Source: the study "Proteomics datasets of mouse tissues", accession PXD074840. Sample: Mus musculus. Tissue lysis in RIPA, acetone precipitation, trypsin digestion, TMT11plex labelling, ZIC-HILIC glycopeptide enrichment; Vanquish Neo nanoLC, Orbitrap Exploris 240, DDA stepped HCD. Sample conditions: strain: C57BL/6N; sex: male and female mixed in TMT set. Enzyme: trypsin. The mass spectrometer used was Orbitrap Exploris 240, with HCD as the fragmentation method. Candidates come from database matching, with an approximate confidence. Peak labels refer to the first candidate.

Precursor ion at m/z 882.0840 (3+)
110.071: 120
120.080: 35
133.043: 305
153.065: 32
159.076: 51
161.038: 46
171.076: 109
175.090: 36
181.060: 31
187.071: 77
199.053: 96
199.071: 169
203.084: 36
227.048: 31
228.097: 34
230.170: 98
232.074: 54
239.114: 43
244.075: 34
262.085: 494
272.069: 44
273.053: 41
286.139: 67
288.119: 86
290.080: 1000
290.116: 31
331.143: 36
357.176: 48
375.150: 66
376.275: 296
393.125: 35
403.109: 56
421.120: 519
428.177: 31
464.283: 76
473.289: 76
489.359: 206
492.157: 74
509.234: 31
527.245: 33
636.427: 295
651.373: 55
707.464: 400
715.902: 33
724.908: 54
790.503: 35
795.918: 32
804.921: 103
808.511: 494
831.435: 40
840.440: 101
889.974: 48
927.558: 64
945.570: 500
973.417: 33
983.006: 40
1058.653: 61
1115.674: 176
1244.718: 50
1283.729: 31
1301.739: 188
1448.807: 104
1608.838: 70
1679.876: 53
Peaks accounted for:
110.07,imm. H
120.08,imm. F
133.04,a1
159.08,AS internal
175.09,MA-CO internal
187.07,GE internal
203.08,MA internal
230.17,cleaved tag
232.07,AC[+57.0215] internal
239.11,HT internal
262.09,a2
272.07,b2-H2O
286.14,GEV internal
288.12,TGE internal
290.08,b2
290.12,MAS internal
331.14,VAC[+57.0215] internal
357.18,GEVA internal
375.15,STGE internal
376.28,y1
393.13,a3
403.11,b3-H2O
421.12,b3
464.28,y6-H2O²⁺
473.29,y6²⁺
489.36,y2
492.16,b4
636.43,y3
651.37,y10²⁺
707.46,y4
715.90,y11-H2O²⁺
724.91,y11²⁺
790.50,y5-H2O
795.92,y12-H2O²⁺
804.92,y12²⁺
808.51,y5
831.44,y13-H2O²⁺
840.44,y13²⁺
889.97,y14²⁺
927.56,y6-H2O
945.57,y6
983.01,y16²⁺
1058.65,y7
1115.67,y8
1244.72,y9
1283.73,y10-H2O
1301.74,y10
1448.81,y11
1608.84,y12
1679.88,y13
Top hit: C[+57.0215]EMASTGEVAC[+57.0215]FGEGIHTAFLK[+229.1629] [99%]
PTMs: carbamidomethylation on C1, carbamidomethylation on C11 and a TMT 6/10/11-plex tag on K22; Elemental formula: C111[13C]4H179N28[15N]O36S3; Calculated mass: 2643.2334 Da; Bond coverage: 18 of 21; Protein match: Carbamoyl-phosphate synthase [ammonia], mitochondrial (Cps1, Q8C196); Taxon: Mus musculus; Precursor neutral mass: 2643.230 Da; Order not shown by the fragments: C1-E2, S5-T6, G7-E8